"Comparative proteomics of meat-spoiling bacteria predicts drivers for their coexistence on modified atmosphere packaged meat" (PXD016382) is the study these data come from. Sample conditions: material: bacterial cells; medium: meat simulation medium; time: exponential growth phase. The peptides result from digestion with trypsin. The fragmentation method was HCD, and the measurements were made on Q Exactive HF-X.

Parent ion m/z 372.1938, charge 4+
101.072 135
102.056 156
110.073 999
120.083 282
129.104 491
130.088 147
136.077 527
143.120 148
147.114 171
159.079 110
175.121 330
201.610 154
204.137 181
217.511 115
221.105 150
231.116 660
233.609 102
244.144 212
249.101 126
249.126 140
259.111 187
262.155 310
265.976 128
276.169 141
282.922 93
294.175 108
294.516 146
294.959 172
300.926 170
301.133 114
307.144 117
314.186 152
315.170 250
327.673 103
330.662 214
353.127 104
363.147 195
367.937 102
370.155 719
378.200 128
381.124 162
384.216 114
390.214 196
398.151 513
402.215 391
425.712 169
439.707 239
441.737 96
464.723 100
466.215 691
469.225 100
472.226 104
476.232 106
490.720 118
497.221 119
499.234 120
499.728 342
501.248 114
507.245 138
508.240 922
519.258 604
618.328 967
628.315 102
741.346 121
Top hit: (-17.03)-QHNIQHHYLQGK (confident)
Modified residues: cyclisation to pyroglutamate on the N-terminus
Calculated mass: 1484.7273 Da
Precursor mass error: +12.6 ppm
Intensity explained: 27%
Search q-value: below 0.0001
Order not shown by the fragments: Q1-H2, Y8-Q10
Fragment annotation: y_1 (147.11) | y_2 (204.14) | y_7(2+) (441.74) | b_2 (249.10) | b_3 (363.15) | b_4 (476.23) | b_6 (741.35) | b_7(2+) (439.71) | y_1-18 (129.10) | y_1-17 (130.09) | y_3-18 (314.19) | y_3-17 (315.17) | a_2 (221.11) | parent-17(4+) (367.94) | Q immonium (101.07) | H immonium (110.07) | Y immonium (136.08)